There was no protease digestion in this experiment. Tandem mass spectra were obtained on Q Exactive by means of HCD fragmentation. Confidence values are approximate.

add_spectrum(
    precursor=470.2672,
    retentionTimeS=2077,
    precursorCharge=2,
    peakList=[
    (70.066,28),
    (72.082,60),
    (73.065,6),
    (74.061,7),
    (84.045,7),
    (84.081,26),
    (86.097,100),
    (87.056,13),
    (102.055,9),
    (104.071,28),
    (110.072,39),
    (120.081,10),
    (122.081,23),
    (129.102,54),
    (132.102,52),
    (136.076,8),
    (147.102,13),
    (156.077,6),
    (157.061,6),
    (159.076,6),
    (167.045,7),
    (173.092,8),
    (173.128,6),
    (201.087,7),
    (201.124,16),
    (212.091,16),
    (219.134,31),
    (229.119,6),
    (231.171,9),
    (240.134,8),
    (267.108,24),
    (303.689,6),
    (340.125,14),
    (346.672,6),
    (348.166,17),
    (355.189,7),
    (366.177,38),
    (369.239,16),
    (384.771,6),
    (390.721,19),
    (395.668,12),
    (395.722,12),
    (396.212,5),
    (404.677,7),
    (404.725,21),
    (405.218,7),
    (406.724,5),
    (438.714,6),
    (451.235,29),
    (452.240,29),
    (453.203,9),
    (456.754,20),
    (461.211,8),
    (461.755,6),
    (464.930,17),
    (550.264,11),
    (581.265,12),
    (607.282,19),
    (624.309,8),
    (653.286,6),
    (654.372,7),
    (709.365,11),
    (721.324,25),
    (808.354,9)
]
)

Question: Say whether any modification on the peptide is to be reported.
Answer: No, none.

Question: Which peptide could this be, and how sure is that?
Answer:
1. SDHIQKVL (very high)

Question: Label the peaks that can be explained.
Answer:
  72.082 V immonium
  84.045 Q-NH3 immonium
  84.081 K-NH3 immonium
  86.097 L/I immonium
  110.072 H immonium
  132.102 y(1)
  231.171 y(2)
  340.125 b(3)
  346.672 b(6)-NH3++
  355.189 b(6)++
  369.239 y(6)++
  396.212 b(7)-NH3++
  404.725 b(7)++
  453.203 b(4)
  461.755 p-NH3++
  581.265 b(5)
  709.365 b(6)
Likely also present: HEVPSGNSL (2+), giving y(2) 219.134, b(2) 267.108, b(3) 366.177, b(5) 550.264, b(6) 607.282, b(7) 721.324, b(8) 808.354